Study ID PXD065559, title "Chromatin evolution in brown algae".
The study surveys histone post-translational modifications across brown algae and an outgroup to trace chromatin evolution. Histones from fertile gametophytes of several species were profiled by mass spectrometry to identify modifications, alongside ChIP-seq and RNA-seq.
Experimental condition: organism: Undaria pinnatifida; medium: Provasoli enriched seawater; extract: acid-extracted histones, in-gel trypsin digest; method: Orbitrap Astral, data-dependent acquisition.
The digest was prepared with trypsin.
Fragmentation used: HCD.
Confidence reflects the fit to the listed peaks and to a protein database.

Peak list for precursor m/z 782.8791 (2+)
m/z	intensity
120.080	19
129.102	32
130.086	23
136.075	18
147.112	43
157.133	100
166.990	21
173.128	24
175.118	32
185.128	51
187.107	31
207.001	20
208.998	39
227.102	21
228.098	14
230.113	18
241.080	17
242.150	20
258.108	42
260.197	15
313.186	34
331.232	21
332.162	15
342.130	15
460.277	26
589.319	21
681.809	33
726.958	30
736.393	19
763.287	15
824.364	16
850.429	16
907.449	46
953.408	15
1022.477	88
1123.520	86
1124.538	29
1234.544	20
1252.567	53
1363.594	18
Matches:
#1 ALQETNGDFEEAIK: near certain, 99%
Modified residues: none
Molecular formula: C67H105N17O26
Matched intensity: 63%
Bond coverage: 10 of 13
Protein: Multifunctional fusion protein (tsf, A0A0R6M8U1)
Assignments:
147.112: y1
260.197: y2
331.232: y3
460.277: y4
589.319: y5
736.393: y6
1022.477: y9
1123.520: y10
1252.567: y11
185.128: b2
313.186: b3
129.102: y1-H2O
130.086: y1-NH3
1363.594: y12-NH3
681.809: y12-H2O²⁺
157.133: a2
230.113: QE-CO internal
242.150: LQ internal
258.108: QE internal
120.080: imm. F